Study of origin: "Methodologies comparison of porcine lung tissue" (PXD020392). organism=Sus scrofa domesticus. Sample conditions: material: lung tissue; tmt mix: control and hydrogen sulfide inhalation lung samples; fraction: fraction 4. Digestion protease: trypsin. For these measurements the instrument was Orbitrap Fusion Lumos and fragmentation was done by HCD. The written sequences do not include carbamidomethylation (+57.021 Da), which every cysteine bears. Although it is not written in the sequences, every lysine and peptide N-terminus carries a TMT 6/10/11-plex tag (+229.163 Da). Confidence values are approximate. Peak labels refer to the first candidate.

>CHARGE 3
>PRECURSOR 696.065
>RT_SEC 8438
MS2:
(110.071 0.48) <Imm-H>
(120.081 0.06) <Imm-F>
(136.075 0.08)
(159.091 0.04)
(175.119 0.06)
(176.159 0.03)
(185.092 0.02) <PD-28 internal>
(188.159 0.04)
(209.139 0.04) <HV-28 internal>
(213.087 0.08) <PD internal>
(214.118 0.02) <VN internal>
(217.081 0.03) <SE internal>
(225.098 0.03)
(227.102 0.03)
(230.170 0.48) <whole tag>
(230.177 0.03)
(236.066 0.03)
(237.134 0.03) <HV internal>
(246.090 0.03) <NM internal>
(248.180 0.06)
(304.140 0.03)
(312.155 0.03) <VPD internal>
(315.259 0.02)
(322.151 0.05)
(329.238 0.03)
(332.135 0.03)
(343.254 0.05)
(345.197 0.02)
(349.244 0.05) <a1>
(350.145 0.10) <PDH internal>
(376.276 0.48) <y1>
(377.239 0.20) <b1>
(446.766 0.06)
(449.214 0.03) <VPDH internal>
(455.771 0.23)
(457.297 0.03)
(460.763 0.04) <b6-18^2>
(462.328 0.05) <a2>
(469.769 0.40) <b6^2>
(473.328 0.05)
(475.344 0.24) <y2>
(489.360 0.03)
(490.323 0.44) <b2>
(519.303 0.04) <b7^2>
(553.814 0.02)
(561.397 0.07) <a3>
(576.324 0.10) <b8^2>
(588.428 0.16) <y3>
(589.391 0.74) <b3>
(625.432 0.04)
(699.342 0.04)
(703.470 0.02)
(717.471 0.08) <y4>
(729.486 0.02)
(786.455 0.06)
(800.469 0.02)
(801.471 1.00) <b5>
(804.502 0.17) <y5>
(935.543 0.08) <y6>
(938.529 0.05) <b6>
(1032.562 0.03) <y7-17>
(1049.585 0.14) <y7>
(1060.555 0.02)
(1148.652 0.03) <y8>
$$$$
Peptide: FLVPDHVNMSELVK
P(correct): 99%
Modified residues: only the fixed ones; Chemical formula: C90[13C]8H158N20[15N]2O25S; Monoisotopic mass: 2085.1698 Da; Explained intensity: 82%; Backbone bonds with an ion: 12 of 13; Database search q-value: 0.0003; Measured neutral mass: 2085.173 Da; Residues the ladder does not order: P4-D5